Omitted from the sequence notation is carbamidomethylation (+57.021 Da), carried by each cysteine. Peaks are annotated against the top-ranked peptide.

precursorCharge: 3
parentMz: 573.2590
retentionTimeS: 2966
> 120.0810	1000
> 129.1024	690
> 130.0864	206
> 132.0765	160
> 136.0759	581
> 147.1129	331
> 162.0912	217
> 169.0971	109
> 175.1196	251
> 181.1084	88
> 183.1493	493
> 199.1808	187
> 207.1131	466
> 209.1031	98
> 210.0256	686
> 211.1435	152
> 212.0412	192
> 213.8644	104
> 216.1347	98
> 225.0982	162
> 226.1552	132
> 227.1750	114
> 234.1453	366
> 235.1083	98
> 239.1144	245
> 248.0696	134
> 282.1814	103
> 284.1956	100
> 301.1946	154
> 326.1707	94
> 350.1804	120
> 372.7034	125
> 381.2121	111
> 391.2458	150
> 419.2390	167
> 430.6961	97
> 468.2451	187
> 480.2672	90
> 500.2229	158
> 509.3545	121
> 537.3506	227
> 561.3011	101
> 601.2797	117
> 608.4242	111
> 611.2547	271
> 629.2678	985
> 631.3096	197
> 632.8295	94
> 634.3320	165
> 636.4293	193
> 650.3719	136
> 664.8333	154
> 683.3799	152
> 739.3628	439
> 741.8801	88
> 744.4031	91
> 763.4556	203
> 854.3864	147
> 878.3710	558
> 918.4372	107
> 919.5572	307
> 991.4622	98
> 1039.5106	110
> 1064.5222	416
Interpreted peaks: 147.1129 y1, 234.1453 y2, 381.2121 y3, 468.2451 y4, 631.3096 y5, 878.3710 y7, 991.4622 y8, 239.1144 b2, 500.2229 b5, 629.2678 b6, 129.1024 y1-H2O, 130.0864 y1-NH3, 216.1347 y2-H2O, 611.2547 b6-H2O, 120.0810 Imm-F, 136.0759 Imm-Y
Candidate sequences:
1) HTFGGEPISCYSFSK isolated at M+1 (prob. 0.90)
PTMs: only the fixed ones
Formula: C77H109N19O24S
Share of listed intensity explained: 42%
Cleavages seen: 10 of 14
Measured neutral mass: 1716.755 Da (M+1 peak)
Residues whose order the peaks leave open: H1-T2, F3-G5, S9-C10

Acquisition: Sample origin: Dreissena polymorpha. The proteins were cleaved with trypsin. Instrument: Q Exactive.